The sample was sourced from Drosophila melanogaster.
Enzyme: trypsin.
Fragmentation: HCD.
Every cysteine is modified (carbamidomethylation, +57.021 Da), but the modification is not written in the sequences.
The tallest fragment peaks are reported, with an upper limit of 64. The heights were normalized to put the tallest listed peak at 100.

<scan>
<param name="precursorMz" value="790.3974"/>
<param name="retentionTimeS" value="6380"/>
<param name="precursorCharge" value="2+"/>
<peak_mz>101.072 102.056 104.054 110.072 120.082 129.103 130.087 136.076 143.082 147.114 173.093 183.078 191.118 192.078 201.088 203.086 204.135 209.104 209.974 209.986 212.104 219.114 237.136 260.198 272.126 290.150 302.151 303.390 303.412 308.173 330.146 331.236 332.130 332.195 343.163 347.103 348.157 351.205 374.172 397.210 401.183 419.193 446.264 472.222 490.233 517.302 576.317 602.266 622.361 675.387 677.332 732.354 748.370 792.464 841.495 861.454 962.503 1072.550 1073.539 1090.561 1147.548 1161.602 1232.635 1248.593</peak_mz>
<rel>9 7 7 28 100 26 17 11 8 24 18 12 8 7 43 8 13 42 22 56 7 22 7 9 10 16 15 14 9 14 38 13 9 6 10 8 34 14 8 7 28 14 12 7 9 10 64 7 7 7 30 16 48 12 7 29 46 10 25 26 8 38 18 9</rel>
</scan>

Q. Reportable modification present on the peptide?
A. Nope.

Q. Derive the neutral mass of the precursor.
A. Mass (neutral) 1578.780 Da, computed as (m/z − 1.00728) × 2.

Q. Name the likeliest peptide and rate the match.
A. EAFAAQTLACADALK
Assignment confidence: 99%

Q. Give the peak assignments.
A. y1 at 147.11, y2 at 260.20, y3 at 331.24, y4 at 446.26, y5 at 517.30, y6 at 677.33, y7 at 748.37, y8 at 861.45, y9 at 962.50, y10 at 1090.56, y11 at 1161.60, y12 at 1232.64, b2 at 201.09, b3 at 348.16, b4 at 419.19, b5 at 490.23, y1-H2O at 129.10, y1-NH3 at 130.09, y10-H2O at 1072.55, y10-NH3 at 1073.54, b2-H2O at 183.08, b3-H2O at 330.15, b4-H2O at 401.18, b5-H2O at 472.22, a1 at 102.06, a2 at 173.09, internal-AA at 143.08, internal-AF-CO at 191.12, internal-AF at 219.11, internal-AFA at 290.15, internal-CAD at 347.10, immonium Q at 101.07, immonium F at 120.08

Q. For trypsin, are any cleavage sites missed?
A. No site was missed.

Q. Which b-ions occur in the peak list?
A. b2, b3, b4 and b5.

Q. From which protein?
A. HL08109p (Acaa, Q9VL70), residues 323 to 337.

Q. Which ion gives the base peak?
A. m/z 120.082 is due to immonium F, that is, the immonium ion of phenylalanine.